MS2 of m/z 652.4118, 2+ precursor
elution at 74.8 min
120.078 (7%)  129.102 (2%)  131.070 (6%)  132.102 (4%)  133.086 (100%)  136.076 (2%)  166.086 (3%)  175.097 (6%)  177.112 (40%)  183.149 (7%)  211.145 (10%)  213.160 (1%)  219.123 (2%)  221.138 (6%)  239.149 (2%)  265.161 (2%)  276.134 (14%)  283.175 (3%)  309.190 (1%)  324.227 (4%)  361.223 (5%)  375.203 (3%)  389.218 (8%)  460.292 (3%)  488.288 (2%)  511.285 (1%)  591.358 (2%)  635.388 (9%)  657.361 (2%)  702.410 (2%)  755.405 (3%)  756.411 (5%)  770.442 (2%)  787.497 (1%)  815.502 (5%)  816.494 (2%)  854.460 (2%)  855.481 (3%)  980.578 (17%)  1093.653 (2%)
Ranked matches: {"IPLPLIKSYLF": 0.99}
Mods: none | Molecular formula: C67H106N12O14 | Calculated monoisotopic mass: 1302.7951 Da | Matched intensity: 16% | Bond coverage: 5 of 10 | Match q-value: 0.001 | Protein match: Cyclin-dependent kinase 2 (CDK2, P24941) | Position in protein: 99-109 | Organism: Homo sapiens
Ion assignments: 136.076 = imm Y; 166.086 = y1+; 183.149 = a2+; 211.145 = b2+; 324.227 = b3+; 657.361 = y5+; 770.442 = y6+; 980.578 = y8+; 1093.653 = y9+

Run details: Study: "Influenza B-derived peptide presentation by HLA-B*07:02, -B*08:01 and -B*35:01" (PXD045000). Origin (species): Homo sapiens. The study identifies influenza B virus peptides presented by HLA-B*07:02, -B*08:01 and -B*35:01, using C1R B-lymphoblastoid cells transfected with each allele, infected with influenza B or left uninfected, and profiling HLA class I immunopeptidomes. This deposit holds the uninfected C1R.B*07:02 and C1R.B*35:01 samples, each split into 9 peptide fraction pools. The sample: strain: C1R.B*35:01; material: B-lymphoblastoid cells; genotype: transfected with HLA-B*35:01; treatment: uninfected; extract: HLA class I peptides immunopurified with W6/32 antibody; fraction: pool 6. Digestion enzyme: none used. The data come from Q Exactive.